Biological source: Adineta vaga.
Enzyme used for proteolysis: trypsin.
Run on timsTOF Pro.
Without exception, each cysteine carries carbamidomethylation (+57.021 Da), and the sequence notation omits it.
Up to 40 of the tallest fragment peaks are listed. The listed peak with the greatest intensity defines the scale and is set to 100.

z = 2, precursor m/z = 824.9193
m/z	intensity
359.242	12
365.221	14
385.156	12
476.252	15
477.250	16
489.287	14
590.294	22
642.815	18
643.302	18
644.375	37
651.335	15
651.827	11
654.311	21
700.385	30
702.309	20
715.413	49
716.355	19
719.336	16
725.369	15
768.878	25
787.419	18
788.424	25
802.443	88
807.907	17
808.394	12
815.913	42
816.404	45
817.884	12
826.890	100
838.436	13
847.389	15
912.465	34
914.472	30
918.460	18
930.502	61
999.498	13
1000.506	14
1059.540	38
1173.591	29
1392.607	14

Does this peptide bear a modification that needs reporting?
No, none.

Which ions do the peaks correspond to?
476.25  b4
590.29  b5
642.82  y11-NH3^2+
644.38  y5
651.34  y11^2+
702.31  b6-NH3
715.41  y6
716.36  y12-NH3^2+
719.34  b6
802.44  y7
815.91  p-H2O^2+
816.40  p-NH3^2+
847.39  b7
930.50  y8
1059.54  y9
1173.59  y10

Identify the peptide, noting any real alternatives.
  ISFQNEQSAQEVLR | confident, 99%